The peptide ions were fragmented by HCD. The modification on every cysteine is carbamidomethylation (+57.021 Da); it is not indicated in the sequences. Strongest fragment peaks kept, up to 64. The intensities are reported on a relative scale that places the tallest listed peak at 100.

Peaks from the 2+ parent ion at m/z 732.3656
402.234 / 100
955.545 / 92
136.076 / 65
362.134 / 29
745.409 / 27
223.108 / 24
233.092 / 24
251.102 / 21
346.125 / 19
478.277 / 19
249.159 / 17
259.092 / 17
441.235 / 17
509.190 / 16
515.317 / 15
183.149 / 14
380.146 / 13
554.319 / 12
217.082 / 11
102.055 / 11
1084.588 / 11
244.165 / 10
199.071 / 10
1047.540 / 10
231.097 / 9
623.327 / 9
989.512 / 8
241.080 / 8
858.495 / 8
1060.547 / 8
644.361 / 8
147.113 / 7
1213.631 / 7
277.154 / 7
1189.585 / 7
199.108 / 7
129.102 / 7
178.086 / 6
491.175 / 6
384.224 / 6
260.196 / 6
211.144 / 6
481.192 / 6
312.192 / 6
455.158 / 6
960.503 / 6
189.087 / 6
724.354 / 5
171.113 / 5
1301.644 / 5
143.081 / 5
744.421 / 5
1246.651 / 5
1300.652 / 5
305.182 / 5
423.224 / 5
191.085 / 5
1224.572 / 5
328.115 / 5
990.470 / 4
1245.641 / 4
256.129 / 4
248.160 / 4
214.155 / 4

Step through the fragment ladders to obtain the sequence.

The neutral mass calculated from the precursor m/z 732.3656 and charge 2+ is 1462.717 Da.

Starting from water plus a proton (19.018), the y series reads from the C-terminus:
y1 147.113: +128.095 = K
y2 248.160: +101.047 = T
y3 305.182: +57.022 = G
y4 402.234: +97.052 = P
y5 515.317: +113.083 = L/I
y6 644.361: +129.044 = E
y7 745.409: +101.048 = T
y8 858.495: +113.086 = L/I
y9 955.545: +97.050 = P
y10 1084.588: +129.043 = E
y11 1213.631: +129.043 = E
y12 1300.652: +87.021 = S
From the last y ion to the intact peptide (MH+): 163.07 = Y

Starting from a proton (1.007), the b series reads from the N-terminus:
b2 251.102: +250.095 = tentatively S + Y, order unknown
b3 380.146: +129.044 = E
b4 509.190: +129.044 = E

Spectrum assigned to YSEEPITEIPGTK (calc. 1462.719 Da). These steps cannot tell L from I.

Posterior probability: 99%
Assignments: 402.234 = y4, 955.545 = y9, 136.076 = imm Y, 362.134 = b3-H2O, 745.409 = y7, 223.108 = a2, 233.092 = b2-H2O, 251.102 = b2, 346.125 = int. SEE, 478.277 = y9++, 259.092 = int. EE, 441.235 = int. EPIT, 509.190 = b4, 515.317 = y5, 183.149 = int. PI-CO, 380.146 = b3, 554.319 = int. PITEI, 217.082 = int. SE, 102.055 = imm E, 1084.588 = y10, 199.071 = int. SE-H2O, 231.097 = int. TE, 241.080 = int. EE-H2O, 858.495 = y8, 644.361 = y6, 147.113 = y1, 1213.631 = y11, 129.102 = y1-H2O, 491.175 = b4-H2O, 384.224 = y4-H2O, 211.144 = int. PI, 481.192 = a4, 312.192 = int. PIT, 189.087 = int. SE-CO, 1300.652 = y12, 305.182 = y3, 328.115 = int. SEE-H2O, 256.129 = int. PGT, 248.160 = y2